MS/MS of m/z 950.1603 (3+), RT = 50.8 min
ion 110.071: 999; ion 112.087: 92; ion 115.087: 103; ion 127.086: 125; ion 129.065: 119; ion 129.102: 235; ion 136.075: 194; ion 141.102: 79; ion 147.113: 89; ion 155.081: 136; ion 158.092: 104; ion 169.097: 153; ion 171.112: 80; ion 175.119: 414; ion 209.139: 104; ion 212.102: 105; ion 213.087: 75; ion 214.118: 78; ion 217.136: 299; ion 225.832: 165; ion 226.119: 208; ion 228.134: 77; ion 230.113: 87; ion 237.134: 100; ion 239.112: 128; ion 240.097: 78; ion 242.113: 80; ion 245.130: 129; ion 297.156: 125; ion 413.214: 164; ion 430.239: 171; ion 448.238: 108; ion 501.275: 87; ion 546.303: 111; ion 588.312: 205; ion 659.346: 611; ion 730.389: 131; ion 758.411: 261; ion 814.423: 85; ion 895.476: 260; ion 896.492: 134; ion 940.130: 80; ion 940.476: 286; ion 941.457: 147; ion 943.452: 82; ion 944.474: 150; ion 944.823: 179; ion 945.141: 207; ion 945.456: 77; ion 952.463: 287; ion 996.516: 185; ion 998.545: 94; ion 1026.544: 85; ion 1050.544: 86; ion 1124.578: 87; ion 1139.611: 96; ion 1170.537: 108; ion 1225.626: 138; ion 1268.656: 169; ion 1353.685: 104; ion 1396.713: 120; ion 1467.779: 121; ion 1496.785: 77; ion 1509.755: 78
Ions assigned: 175.12 -> y1; 430.24 -> y4; 501.28 -> y5; 588.31 -> y6; 659.35 -> y7; 758.41 -> y8; 895.48 -> y9; 448.24 -> y9²⁺; 996.52 -> y10; 1124.58 -> y11; 1225.63 -> y12; 1353.69 -> y13; 245.13 -> b2; 730.39 -> b6; 1026.54 -> b9; 1139.61 -> b10; 1268.66 -> b11; 1396.71 -> b12; 158.09 -> y1-NH3; 413.21 -> y4-NH3; 217.14 -> a2; 998.55 -> a9; 944.47 -> precursor-NH3³⁺; 141.10 -> int AP-CO; 169.10 -> int AP; 171.11 -> int VA; 209.14 -> int HV-CO; 212.10 -> int QT-H2O; 226.12 -> int PQ; 228.13 -> int QV; 230.11 -> int QT; 237.13 -> int HV; 239.11 -> int TH; 297.16 -> int PQA; 110.07 -> imm H; 112.09 -> imm R-NH3
Candidate sequences: {"MLSEIRPQAIEQVQTQTHVASAPASR": 0.99}
Monoisotopic mass: 2847.4661 Da
Precursor error: -2.5 ppm
Matched intensity: 64%
Bond coverage: 17 of 25
Protein: AT-rich interactive domain-containing protein 2 (ARID2, Q68CP9)
Cleavage: one end was not made by the enzyme
Stretches of unproven order: M1-L2, S3-R6, P7-A9, P23-S25

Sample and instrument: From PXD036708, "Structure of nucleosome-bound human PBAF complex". This sample is of Homo sapiens origin. Sample conditions: strain: Expi293F; material: purified recombinant PBAF complex bound to acetylated nucleosome; treatment: DSS cross-linking with ADP-BeF3. Digestion: trypsin. Mass spectrometer Q Exactive, fragmentation HCD.